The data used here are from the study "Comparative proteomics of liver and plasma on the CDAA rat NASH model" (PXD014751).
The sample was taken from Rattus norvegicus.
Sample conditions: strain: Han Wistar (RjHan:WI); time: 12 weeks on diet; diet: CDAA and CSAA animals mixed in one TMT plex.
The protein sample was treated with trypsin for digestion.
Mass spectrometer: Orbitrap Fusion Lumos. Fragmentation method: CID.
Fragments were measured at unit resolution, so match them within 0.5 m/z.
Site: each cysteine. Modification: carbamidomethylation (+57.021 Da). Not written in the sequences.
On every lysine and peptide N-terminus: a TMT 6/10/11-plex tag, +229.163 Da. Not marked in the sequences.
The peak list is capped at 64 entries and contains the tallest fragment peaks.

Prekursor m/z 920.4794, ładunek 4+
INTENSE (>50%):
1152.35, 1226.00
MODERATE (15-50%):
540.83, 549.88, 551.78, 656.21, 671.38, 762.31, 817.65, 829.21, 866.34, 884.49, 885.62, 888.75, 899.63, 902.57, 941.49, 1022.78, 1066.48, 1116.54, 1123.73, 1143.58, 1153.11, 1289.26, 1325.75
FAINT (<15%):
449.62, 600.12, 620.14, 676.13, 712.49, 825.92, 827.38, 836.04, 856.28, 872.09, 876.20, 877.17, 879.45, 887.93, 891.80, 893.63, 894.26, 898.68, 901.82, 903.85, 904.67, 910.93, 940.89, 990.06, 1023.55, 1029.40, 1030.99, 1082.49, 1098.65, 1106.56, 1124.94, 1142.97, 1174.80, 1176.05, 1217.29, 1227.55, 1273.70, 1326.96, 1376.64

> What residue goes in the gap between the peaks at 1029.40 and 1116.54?
Subtraction gives 87.14, which matches the residue mass of serine (S) (87.03).

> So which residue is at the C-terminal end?
Arginine (R).

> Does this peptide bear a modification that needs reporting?
No, there is none to report.

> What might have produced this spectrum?
* ELQAGTSLSLFGDSYETQVIAHGQGSSKGPR [high]

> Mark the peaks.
{"y9 2+": 551.78, "b3": 600.12, "b4": 671.38, "y12 2+": 712.49, "y14 2+": 825.92, "b6": 829.21, "y23 3+": 884.49, "y16 2+": 941.49, "y17 2+": 1022.78, "b8": 1029.40, "y18 2+": 1066.48, "b9": 1116.54, "y19 2+": 1123.73, "y20 2+": 1152.35, "y21 2+": 1226.00, "b22 2+": 1289.26, "y23 2+": 1325.75, "b11": 1376.64}

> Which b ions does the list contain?
b3, b4, b6, b8, b9, b11 and b22.

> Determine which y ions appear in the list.
y9, y12, y14, y16, y17, y18, y19, y20, y21 and y23.

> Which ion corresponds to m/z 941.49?
m/z 941.49: y16 2+, the last 16 residues (ETQVIAHGQGSSKGPR), charge 2+.

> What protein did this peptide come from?
3-hydroxyanthranilate 3,4-dioxygenase (Haao, P46953), residues 193 to 223.